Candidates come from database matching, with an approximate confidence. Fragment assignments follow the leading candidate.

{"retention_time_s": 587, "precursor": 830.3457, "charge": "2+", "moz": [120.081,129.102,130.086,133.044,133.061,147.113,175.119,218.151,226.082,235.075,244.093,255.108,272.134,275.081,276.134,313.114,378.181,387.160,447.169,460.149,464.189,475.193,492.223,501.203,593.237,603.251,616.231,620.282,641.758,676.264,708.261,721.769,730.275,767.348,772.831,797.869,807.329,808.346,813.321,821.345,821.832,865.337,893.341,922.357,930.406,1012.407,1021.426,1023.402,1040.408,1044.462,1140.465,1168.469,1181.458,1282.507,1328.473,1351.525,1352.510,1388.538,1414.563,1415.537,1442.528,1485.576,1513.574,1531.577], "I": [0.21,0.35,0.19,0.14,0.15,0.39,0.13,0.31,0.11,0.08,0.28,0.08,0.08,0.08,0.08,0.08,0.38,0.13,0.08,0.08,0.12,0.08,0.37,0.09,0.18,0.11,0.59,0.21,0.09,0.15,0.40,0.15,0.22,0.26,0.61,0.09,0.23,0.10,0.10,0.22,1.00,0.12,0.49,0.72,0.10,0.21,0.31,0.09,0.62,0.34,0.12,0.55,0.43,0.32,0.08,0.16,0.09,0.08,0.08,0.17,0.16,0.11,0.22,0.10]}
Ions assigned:
m/z 120.08: imm F
m/z 129.10: y1-H2O
m/z 130.09: y1-NH3
m/z 133.04: imm C(cam)
m/z 147.11: y1
m/z 218.15: y2
m/z 255.11: b2-NH3
m/z 272.13: b2
m/z 275.08: int(NC(+57.02))
m/z 276.13: int(FQ)
m/z 378.18: y3
m/z 387.16: b3
m/z 447.17: b7^2
m/z 475.19: y4-NH3
m/z 492.22: y4
m/z 501.20: b4
m/z 603.25: y5-NH3
m/z 616.23: b5
m/z 620.28: y5
m/z 641.76: b10^2
m/z 721.77: b11^2
m/z 730.28: b6
m/z 767.35: y6
m/z 772.83: y12^2
m/z 821.35: parent-H2O^2
m/z 821.83: parent-NH3^2
m/z 865.34: a7
m/z 893.34: b7
m/z 930.41: y7
m/z 1012.41: a8
m/z 1040.41: b8
m/z 1044.46: y8
m/z 1140.47: a9
m/z 1168.47: b9
m/z 1282.51: b10
m/z 1388.54: y11
m/z 1442.53: b11
m/z 1485.58: a12
m/z 1513.57: b12
Shortlist:
1. DRDNDNYFQNC(+57.02)AK 99%
Modified residues: carbamidomethylation on C11
Elemental formula: C67H98N22O26S
Monoisotopic mass: 1658.6743 Da
Matched intensity: 69%
Backbone bonds with an ion: 12 of 12
Order taken from the database: none

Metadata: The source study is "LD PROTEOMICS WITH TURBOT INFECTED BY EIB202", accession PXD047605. The sample originates from Scophthalmus maximus. Sample conditions: material: liver lipid droplets; time: 48 hours post-injection; treatment: PBS injection (control). The digesting enzyme was trypsin. Measured on Q Exactive HF (HCD).